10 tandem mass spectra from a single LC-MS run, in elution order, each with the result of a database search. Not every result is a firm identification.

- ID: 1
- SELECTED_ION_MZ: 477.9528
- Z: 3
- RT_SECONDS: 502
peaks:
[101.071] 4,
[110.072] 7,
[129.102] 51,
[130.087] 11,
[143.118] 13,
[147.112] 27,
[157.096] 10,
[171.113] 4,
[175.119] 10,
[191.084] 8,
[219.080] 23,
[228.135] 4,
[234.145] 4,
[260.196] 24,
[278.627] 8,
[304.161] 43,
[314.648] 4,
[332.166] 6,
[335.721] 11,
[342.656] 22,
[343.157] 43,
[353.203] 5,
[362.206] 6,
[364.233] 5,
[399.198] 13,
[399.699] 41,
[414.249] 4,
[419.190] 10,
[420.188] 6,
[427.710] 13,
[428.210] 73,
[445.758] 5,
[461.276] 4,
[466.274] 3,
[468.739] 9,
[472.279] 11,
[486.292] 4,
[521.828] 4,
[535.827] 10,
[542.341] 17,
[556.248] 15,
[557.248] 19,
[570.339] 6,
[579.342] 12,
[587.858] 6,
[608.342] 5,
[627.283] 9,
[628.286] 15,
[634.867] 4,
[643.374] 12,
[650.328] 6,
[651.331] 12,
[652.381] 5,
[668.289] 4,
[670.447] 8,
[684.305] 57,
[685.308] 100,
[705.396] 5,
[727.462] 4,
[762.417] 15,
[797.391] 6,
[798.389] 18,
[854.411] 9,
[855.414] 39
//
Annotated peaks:
- 101.071: immonium Q
- 129.102: y1-H2O
- 130.087: y1-NH3
- 147.112: y1
- 335.721: b6(2+)
- 353.203: y6(2+)
- 362.206: y3
- 364.233: b7(2+)
- 414.249: b4
- 445.758: y8(2+)
- 461.276: y4
- 472.279: precursor-NH3(3+)
- 486.292: b9(2+)
- 535.827: b10(2+)
- 542.341: b5
- 570.339: b11-H2O(2+)
- 579.342: b11(2+)
- 608.342: y5
- 634.867: b12-NH3(2+)
- 643.374: b12(2+)
- 670.447: b6
- 705.396: y6
- 727.462: b7
- 762.417: y7
Top candidate: GRSLKKGPFVSQK, probability 99%
Probably co-isolated: VGIGAHDER, charge 2, m/z 477.24; its peaks: b2 157.096, y1 175.119, y2 304.161, y3 419.190, y4 556.248, y5 627.283, b7 650.328, y6 684.305, y7 797.391, y8 854.411

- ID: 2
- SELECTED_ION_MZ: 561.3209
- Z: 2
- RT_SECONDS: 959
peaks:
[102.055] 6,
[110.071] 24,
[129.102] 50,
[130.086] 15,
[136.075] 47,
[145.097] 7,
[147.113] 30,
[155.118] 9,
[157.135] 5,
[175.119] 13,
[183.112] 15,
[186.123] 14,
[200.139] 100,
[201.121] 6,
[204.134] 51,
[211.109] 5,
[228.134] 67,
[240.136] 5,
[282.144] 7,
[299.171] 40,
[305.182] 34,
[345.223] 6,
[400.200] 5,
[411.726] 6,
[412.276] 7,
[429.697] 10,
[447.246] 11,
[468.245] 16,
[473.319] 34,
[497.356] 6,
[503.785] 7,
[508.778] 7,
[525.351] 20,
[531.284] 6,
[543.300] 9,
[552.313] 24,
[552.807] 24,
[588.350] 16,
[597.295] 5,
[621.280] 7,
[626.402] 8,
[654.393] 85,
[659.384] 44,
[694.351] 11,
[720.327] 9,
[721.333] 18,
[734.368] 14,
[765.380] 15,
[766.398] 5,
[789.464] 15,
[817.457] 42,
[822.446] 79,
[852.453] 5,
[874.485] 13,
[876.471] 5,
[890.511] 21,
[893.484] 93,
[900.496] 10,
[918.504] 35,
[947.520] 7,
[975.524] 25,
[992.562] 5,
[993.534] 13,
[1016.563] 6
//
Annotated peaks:
- 102.055: immonium E
- 129.102: y1-H2O
- 130.086: y1-NH3
- 136.075: immonium Y
- 147.113: y1
- 186.123: y2-H2O
- 204.134: y2
- 305.182: y3
- 468.245: y4
- 497.356: a5
- 525.351: b5
- 552.313: precursor-H2O(2+)
- 552.807: precursor-NH3(2+)
- 626.402: a6
- 654.393: b6
- 789.464: a7
- 817.457: b7
- 852.453: y8
- 890.511: a8
- 900.496: b8-H2O
- 918.504: b8
- 947.520: y9-H2O
- 975.524: b9
Top candidate: RLAAIEYTGK, probability 99%

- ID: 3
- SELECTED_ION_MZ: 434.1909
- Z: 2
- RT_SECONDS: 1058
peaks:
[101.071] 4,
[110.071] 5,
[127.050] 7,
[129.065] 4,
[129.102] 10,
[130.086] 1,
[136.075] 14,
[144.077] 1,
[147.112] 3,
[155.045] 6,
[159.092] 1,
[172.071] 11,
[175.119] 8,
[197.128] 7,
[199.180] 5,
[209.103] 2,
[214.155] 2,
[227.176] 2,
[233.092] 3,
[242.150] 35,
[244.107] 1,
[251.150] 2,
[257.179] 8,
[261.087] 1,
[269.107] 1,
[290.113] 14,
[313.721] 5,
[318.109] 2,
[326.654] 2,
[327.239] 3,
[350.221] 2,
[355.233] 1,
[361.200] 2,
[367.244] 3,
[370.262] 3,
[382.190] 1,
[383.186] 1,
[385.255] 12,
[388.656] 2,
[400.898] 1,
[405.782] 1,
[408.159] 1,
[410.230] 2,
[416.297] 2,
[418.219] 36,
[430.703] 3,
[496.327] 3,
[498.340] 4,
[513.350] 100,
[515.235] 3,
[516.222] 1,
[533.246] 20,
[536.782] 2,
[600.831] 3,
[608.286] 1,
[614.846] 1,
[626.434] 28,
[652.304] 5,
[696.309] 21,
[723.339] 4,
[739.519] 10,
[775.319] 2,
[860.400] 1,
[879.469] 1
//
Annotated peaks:
- 136.075: immonium Y
- 144.077: a2
- 155.045: b2-NH3
- 159.092: immonium W
- 172.071: b2
- 175.119: y1
- 318.109: b3-NH3
- 361.200: y2
- 418.219: y3
- 515.235: y4-H2O
- 516.222: y4-NH3
- 533.246: y4
- 696.309: y5
Top candidate: GNYDGWR, probability 99%
Probably co-isolated: GALLPLRK, charge 2, m/z 434.29; its peaks: b2 129.065, y1 147.112, b3 242.150, b4 355.233, y3 416.297, y4 513.350, y5 626.434, y6 739.519

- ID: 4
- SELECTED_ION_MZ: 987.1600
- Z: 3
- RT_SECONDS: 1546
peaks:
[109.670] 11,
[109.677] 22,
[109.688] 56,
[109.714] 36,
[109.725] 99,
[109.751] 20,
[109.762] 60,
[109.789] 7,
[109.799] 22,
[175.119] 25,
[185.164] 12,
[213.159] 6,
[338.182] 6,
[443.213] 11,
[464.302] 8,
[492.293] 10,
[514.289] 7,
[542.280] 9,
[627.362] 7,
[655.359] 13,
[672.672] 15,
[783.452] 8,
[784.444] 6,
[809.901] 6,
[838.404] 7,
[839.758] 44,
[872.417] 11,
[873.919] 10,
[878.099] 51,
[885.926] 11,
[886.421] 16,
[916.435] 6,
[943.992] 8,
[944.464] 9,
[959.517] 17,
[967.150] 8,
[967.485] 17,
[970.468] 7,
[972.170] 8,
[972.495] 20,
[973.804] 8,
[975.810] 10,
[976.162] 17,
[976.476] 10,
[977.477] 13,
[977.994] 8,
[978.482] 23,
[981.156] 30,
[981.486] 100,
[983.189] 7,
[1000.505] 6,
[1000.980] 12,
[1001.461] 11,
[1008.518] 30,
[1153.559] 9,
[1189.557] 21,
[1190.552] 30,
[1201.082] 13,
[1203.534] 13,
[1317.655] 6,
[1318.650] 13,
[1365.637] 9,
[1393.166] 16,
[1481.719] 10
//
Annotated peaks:
- 175.119: y1
- 185.164: a2
- 213.159: b2
- 443.213: b4
- 514.289: a5
- 542.280: b5
- 655.359: b6
- 878.099: y23(3+)
- 885.926: b16(2+)
- 886.421: b16(2+) isotope
- 916.435: y24(3+)
- 943.992: y16(2+)
- 959.517: y8
- 981.156: precursor-H2O(3+)
- 981.486: precursor-NH3(3+)
- 1000.980: b18(2+)
- 1008.518: y17(2+)
- 1201.082: y21-NH3(2+)
- 1318.650: y11
- 1365.637: y24-NH3(2+)
- 1393.166: b25(2+)
Top candidate: LVDDVLACDEARRNAETEKQALQSER, probability 90%

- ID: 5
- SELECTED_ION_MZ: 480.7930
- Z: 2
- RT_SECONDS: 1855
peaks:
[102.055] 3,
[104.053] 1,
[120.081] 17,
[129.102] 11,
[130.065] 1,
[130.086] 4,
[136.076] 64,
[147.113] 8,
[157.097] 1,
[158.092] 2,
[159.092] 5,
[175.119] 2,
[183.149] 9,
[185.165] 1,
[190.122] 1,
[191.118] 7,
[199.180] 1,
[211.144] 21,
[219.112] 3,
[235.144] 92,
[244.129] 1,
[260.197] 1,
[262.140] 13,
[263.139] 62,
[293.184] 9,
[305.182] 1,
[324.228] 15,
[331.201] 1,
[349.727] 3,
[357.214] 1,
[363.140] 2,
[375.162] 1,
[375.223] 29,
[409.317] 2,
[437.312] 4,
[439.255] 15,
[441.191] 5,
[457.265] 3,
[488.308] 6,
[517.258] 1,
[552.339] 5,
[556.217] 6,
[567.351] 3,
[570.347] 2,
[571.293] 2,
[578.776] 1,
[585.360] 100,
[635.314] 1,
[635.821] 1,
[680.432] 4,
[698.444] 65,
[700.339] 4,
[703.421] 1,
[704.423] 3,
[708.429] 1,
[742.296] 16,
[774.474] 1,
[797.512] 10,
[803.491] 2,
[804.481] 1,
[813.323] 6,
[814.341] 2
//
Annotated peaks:
- 129.102: y1-H2O
- 130.086: y1-NH3
- 136.076: immonium Y
- 147.113: y1
- 183.149: internal IP-CO
- 211.144: internal IP
- 235.144: a2
- 244.129: y2-H2O
- 262.140: y2
- 263.139: b2
- 293.184: y5(2+)
- 324.228: internal IPI
- 349.727: y6(2+)
- 357.214: y3-H2O
- 375.223: y3
- 437.312: internal IPII
- 439.255: internal PIID
- 488.308: y4
- 567.351: y5-H2O
- 585.360: y5
- 680.432: y6-H2O
- 698.444: y6
- 797.512: y7
Top candidate: YVIPIIDK, probability 99%

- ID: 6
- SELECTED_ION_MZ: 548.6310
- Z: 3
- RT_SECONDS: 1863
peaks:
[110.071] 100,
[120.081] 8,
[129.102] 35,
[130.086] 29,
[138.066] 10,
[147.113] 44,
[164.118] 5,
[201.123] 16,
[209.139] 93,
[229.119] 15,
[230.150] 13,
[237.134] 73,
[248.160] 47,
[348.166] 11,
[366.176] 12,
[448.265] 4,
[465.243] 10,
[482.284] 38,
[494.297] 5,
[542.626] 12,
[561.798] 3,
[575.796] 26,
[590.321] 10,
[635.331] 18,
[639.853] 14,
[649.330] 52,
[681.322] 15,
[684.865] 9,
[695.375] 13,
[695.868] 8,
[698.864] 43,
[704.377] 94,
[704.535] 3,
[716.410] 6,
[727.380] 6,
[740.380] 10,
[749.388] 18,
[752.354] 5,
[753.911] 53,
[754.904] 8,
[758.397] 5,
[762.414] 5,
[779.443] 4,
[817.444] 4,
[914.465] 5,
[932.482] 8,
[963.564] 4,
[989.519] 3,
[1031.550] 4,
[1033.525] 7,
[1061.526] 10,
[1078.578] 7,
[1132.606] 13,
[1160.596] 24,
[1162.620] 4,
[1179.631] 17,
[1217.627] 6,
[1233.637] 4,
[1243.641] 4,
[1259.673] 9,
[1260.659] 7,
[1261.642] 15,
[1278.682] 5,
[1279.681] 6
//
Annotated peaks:
- 110.071: immonium H
- 120.081: immonium F
- 129.102: y1-H2O
- 130.086: y1-NH3
- 147.113: y1
- 201.123: internal VT
- 209.139: a2
- 229.119: internal VE
- 230.150: y2-H2O
- 237.134: b2
- 248.160: y2
- 348.166: b3-H2O
- 366.176: b3
- 465.243: b4
- 482.284: y8(2+)
- 494.297: y4
- 542.626: precursor-H2O(3+)
- 575.796: b10(2+)
- 590.321: y10(2+)
- 639.853: y11(2+)
- 649.330: b11(2+)
- 681.322: b6
- 695.375: y12-H2O(2+)
- 695.868: y12-NH3(2+)
- 698.864: b12(2+)
- 704.377: y12(2+)
- 740.380: b13-H2O(2+)
- 749.388: b13(2+)
- 752.354: b7
- 753.911: y13(2+)
- 762.414: y6-NH3
- 779.443: y6
- 963.564: y8
- 1078.578: y9
- 1179.631: y10
Top candidate: HVEVTDAIREFVTK, probability 99%

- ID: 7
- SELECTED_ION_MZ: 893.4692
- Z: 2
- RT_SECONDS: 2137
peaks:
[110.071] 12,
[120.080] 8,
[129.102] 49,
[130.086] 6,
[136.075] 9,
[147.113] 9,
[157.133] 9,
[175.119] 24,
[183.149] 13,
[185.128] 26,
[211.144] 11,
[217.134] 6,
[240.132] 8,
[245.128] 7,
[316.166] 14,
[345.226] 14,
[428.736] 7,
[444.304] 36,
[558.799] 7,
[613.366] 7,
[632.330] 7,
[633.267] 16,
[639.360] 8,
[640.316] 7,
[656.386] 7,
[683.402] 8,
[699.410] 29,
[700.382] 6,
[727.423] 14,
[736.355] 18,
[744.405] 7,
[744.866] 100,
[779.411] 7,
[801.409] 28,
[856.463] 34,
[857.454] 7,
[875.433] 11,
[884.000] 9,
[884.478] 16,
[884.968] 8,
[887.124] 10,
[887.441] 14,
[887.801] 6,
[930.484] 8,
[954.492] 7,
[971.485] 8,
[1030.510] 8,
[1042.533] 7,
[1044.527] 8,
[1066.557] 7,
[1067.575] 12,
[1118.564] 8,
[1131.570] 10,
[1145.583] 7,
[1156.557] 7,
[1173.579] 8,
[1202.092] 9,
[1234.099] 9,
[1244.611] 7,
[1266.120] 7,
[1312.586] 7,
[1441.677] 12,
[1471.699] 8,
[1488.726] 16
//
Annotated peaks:
- 120.080: immonium F
- 157.133: a2
- 175.119: y1
- 183.149: internal LP-CO
- 185.128: b2
- 211.144: internal LP
- 217.134: internal PF-CO
- 245.128: internal PF
- 316.166: internal PFA
- 444.304: y3
- 613.366: b6
- 633.267: internal PFAMAD
- 639.360: y5-NH3
- 656.386: y5
- 727.423: y6
- 736.355: y13-NH3(2+)
- 744.405: b7
- 744.866: y13(2+)
- 801.409: y14(2+)
- 856.463: y7
- 884.478: precursor-H2O(2+)
- 884.968: precursor-NH3(2+)
- 930.484: b9
- 971.485: y8
- 1042.533: y9
- 1156.557: y10-NH3
- 1173.579: y10
- 1244.611: y11
- 1471.699: y13-NH3
- 1488.726: y13
Top candidate: ALLPFAMADEAPDIRR, probability 99%

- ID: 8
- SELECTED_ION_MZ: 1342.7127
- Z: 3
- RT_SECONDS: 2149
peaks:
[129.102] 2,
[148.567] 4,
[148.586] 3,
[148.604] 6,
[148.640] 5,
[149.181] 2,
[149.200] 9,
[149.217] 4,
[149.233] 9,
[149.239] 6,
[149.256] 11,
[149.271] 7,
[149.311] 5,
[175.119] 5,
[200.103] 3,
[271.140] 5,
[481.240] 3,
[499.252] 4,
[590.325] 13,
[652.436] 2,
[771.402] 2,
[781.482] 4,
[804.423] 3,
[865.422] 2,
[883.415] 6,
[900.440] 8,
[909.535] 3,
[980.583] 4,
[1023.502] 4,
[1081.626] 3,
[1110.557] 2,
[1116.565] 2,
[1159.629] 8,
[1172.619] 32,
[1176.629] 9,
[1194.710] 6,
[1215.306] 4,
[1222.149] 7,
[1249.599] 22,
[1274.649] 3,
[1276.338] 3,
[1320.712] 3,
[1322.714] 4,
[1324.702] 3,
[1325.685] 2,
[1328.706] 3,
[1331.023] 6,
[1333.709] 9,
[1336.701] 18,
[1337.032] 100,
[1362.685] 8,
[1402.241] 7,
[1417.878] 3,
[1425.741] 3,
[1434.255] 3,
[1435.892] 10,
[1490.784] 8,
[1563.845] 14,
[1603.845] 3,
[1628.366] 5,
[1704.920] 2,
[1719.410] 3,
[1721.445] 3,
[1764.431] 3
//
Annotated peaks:
- 175.119: y1
- 200.103: b2
- 271.140: b3
- 481.240: b5-H2O
- 499.252: b5
- 590.325: y5
- 771.402: b8
- 804.423: y7
- 883.415: b9-NH3
- 900.440: b9
- 1159.629: y10
- 1274.649: y11
- 1276.338: y34(3+)
- 1336.701: precursor-H2O(3+)
- 1337.032: precursor-NH3(3+)
- 1402.241: y24(2+)
- 1425.741: b26-NH3(2+)
- 1434.255: b26(2+)
- 1490.784: b27(2+)
- 1563.845: y27(2+)
- 1628.366: y28(2+)
- 1764.431: y31(2+)
Top candidate: QAAIDSGKEPIIGVNKYRLEQEAQIDILEVDNTTVR, probability 90%
Probably co-isolated: LKVPTLEGAATIKLPEGTQNGMIFR, charge 2, m/z 1342.75; its peaks: b6 652.436, b7 781.482, b9 909.535, b10 980.583, y9 1023.502, b11 1081.626, b12 1194.710, y11 1249.599, y12 1362.685, b14 1435.892

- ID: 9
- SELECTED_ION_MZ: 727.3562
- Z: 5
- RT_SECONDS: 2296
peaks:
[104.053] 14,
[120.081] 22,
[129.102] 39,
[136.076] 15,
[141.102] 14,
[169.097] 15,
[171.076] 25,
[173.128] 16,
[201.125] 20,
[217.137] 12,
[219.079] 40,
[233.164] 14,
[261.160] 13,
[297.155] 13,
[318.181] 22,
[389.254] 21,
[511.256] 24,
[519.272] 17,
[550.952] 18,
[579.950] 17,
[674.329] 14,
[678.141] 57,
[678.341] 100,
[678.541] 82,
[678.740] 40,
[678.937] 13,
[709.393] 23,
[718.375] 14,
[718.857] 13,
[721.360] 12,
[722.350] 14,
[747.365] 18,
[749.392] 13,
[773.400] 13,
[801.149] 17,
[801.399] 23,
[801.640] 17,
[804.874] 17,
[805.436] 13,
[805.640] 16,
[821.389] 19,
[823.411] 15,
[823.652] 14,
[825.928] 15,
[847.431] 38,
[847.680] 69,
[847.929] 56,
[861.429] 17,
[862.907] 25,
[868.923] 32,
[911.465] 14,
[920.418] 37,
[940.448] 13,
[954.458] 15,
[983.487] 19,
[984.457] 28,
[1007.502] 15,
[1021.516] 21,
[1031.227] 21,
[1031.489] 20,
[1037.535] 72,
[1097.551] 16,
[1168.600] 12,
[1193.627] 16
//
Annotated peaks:
- 104.053: immonium M
- 136.076: immonium Y
- 219.079: a2
- 678.141: y31(5+)
- 678.341: y31(5+) isotope
- 678.541: y31(5+) 2nd isotope
- 678.740: y31(5+) 3rd isotope
- 868.923: y16(2+)
- 940.448: b17-NH3(2+)
- 983.487: y26(3+)
Top candidate: DMPAQAAEVYHDLVKLDPTDSVAVKSEKDCMAR, probability 60%

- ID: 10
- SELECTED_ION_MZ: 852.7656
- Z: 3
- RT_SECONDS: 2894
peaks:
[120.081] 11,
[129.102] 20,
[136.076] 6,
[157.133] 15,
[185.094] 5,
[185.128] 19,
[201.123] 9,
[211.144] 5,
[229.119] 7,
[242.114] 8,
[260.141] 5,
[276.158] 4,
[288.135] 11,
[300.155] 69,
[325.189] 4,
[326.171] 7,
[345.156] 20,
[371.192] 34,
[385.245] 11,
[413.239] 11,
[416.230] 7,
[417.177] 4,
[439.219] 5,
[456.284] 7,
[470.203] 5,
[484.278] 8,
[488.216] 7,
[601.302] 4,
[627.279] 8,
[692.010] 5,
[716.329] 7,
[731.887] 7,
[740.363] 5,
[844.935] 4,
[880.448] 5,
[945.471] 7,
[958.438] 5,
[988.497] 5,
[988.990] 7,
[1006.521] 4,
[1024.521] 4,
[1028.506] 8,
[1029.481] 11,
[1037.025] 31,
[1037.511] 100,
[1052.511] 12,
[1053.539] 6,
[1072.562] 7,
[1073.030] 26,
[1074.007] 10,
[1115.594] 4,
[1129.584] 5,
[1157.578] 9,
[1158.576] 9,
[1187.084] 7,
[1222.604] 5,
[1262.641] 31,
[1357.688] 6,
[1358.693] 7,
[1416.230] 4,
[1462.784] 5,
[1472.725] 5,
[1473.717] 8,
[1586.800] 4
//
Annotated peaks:
- 129.102: y1-H2O
- 136.076: immonium Y
- 157.133: a2
- 185.128: b2
- 276.158: y2
- 300.155: b3
- 371.192: internal ADLA
- 385.245: a4
- 413.239: b4
- 439.219: y3
- 456.284: a5
- 484.278: b5
- 488.216: internal PSMTA
- 601.302: internal PSMTAL
- 627.279: y5
- 740.363: y6
- 958.438: y8
- 988.497: y18(2+)
- 1028.506: y19-NH3(2+)
- 1029.481: y9
- 1037.025: y19(2+)
- 1157.578: y10
- 1158.576: y10 isotope
- 1357.688: y12
- 1358.693: y12 isotope
- 1472.725: y13
- 1473.717: y13 isotope
Top candidate: IADLAPSMTALDSIKASMLGMYEK, probability 99%

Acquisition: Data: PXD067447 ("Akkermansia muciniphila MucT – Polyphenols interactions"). The sample is from Akkermansia muciniphila ATCC BAA-835. Digestion enzyme: trypsin. Spectra from Orbitrap Exploris 480, fragmentation method HCD.